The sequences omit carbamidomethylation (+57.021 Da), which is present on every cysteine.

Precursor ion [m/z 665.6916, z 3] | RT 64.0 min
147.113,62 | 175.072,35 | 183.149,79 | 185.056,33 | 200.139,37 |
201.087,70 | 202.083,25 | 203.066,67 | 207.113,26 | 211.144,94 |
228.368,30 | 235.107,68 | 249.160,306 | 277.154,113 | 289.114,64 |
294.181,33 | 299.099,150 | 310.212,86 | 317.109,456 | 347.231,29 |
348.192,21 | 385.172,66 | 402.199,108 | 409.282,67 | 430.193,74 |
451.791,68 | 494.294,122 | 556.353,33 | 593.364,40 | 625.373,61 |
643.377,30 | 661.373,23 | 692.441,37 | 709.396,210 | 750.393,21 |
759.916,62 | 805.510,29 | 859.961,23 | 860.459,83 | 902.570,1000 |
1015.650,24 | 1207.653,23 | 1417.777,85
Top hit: IYAETPLDTLKAWQAFK - confident
Modifications: none
Elemental formula: C95H143N21O26
Theoretical neutral mass: 1994.0513 Da
Intensity explained: 23%
Bonds covered: 8 of 16
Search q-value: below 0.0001
Protein match: Zinc metalloprotease (CCNA_03619, A0A0H3CCN8)
Residues: 324-340
Protein's organism: Caulobacter vibrioides
Precursor neutral mass: 1994.053 Da
Stretches of unproven order: I1-Y2, P6-L7, D8-K11, A12-A15
Assigned peaks:
m/z 249.16: a2
m/z 709.40: y12^2+
m/z 277.15: b2
m/z 1417.78: y12
m/z 147.11: y1
m/z 759.92: y13^2+
m/z 294.18: y2
m/z 1207.65: y10
m/z 859.96: y15^2+
m/z 750.39: y6
m/z 348.19: b3

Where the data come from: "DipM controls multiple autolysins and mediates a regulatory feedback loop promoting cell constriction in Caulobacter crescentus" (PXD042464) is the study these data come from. Sample organism: Caulobacter vibrioides. Recorded for this sample: strain: NA1000 derivative; material: cells; extract: anti-FLAG co-immunoprecipitation after formaldehyde crosslinking. Digestion: trypsin. Spectra from Q Exactive Plus, fragmentation method HCD.